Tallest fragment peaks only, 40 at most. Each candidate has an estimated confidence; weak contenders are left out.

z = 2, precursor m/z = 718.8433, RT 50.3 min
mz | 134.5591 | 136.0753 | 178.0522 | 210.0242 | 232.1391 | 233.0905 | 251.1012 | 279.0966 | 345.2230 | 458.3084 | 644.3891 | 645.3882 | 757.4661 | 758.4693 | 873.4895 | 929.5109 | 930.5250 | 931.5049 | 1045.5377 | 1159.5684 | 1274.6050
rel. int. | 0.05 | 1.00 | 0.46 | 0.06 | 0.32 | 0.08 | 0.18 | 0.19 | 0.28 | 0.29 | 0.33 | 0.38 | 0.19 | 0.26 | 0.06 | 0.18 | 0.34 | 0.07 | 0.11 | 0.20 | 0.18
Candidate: YDNDGDIWLLGR, probability 0.99
Mods: none
Precursor error: -0.8 ppm
Intensity explained: 57%
Bond coverage: 7 of 11
Protein: Acetyl-coenzyme A synthetase (acsA, A0A9R0P7A7)
Location: 513-524
Neutral mass: 1435.672 Da
Order taken from the database: Y1-D2, N3-D4, G5-D6, G11-R12
Ions assigned: 136.0753 = imm Y | 232.1391 = y2+ | 251.1012 = a2+ | 279.0966 = b2+ | 345.2230 = y3+ | 458.3084 = y4+ | 644.3891 = y5+ | 757.4661 = y6+ | 929.5109 = y8+

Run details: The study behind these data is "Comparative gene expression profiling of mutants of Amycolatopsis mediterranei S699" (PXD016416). The material is from Amycolatopsis mediterranei S699. Proteome profiling compares wild type Amycolatopsis mediterranei S699 with the mutant DCO#34, which produces 24-desmethylrifamycin B, at 42 h and 96 h of growth to study how rifamycin and its analog are made. A strain that does not produce the analog serves as negative control. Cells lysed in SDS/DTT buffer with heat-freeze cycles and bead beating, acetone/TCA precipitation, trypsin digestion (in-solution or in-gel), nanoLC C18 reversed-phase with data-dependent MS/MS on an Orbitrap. The sample: material: cells. Cleavage enzyme: trypsin. Data were collected on Q Exactive.